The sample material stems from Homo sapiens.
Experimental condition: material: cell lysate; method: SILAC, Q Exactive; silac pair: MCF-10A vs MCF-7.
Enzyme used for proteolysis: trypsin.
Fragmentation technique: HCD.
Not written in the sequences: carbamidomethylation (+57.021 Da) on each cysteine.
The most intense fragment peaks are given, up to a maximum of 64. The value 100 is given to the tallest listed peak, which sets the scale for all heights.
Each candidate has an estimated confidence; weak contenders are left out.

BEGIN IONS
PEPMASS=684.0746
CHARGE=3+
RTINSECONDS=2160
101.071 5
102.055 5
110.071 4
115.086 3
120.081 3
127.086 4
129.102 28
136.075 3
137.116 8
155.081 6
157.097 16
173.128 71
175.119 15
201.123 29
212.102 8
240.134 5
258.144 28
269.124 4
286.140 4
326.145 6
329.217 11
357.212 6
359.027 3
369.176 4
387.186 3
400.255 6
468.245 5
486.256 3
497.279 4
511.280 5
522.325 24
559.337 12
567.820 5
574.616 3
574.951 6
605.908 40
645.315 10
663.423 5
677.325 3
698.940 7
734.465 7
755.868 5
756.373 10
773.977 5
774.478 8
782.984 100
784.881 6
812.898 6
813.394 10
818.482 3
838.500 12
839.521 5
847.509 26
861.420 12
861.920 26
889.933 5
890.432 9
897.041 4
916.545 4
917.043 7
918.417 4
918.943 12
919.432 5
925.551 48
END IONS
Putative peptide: TVGVEPAADGKGVVVVIKRR
Confidence: 90%
Modifications: none | Molecular formula: C90H160N28O26 | Error: -1.9 ppm | Cleavages seen: 9 of 19 | From protein: Large ribosomal subunit protein eL28 (RPL28, P46779) | Protein positions: 48-67 | Protein's organism: Homo sapiens | Observed mass: 2049.202 Da
Labelled peaks: [(102.055, "immonium E"), (129.102, "int VG-CO"), (157.097, "int VG"), (173.128, "a2+"), (175.119, "y1+"), (201.123, "b2+"), (240.134, "b3-H2O+"), (258.144, "b3+"), (286.140, "int GVE"), (329.217, "a4+"), (357.212, "b4+"), (369.176, "int EPAA"), (468.245, "b5-H2O+"), (486.256, "b5+"), (605.908, "y11++"), (663.423, "y12++"), (698.940, "y13++"), (734.465, "y14++"), (773.977, "y15-H2O++"), (774.478, "y15-NH3++"), (782.984, "y15++"), (838.500, "y16-H2O++"), (847.509, "y16++"), (897.041, "y17++"), (916.545, "y18-H2O++"), (917.043, "y18-NH3++"), (925.551, "y18++")]